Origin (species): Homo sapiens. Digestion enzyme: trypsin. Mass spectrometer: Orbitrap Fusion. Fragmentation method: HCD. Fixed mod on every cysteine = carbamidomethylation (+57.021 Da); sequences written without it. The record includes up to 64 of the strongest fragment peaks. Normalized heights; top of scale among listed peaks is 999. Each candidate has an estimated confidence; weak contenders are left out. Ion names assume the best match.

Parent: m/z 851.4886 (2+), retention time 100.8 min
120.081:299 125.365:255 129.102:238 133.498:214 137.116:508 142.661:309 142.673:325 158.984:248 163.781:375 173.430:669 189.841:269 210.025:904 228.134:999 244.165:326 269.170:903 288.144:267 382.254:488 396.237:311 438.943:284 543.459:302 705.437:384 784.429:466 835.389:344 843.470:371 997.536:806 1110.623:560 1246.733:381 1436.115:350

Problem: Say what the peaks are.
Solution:
| m/z | ion |
|---|---|
| 269.170 | y2+ +NK(+8.01) |
| 382.254 | y3+ +I |
| 784.429 | y7+ |
| 997.536 | y9+ +NV |
| 1110.623 | y10+ +L |
| 1246.733 | y11+ +K(+8.01) |
| 228.134 | b2+ +IN |
| 705.437 | b6+ |
| 137.116 | y1-H2O+ |

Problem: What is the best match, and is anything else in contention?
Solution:
1. INLDK(+8.01)LNVTDSVINK(+8.01) (confident)